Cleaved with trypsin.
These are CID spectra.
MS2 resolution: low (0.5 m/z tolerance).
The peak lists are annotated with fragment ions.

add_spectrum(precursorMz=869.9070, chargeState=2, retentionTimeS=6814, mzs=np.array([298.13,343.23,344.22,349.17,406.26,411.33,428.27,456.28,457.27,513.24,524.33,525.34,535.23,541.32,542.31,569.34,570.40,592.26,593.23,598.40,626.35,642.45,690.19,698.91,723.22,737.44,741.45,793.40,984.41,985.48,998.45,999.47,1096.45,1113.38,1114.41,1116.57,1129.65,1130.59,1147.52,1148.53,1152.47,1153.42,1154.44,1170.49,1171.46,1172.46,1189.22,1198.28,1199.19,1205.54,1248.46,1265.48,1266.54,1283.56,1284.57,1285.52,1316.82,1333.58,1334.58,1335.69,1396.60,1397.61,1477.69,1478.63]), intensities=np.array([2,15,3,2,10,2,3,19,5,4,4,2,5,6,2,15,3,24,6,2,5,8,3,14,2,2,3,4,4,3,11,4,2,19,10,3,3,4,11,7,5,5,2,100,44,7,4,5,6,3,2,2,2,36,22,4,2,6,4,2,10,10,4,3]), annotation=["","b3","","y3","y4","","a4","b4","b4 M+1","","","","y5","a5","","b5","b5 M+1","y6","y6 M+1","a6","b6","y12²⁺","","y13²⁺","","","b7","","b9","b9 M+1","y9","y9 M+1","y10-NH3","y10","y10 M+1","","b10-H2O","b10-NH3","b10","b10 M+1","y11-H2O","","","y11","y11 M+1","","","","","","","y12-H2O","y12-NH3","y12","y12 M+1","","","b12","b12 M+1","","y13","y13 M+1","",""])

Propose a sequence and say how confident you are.
GWVIIGDENYGEGSSR, 0.99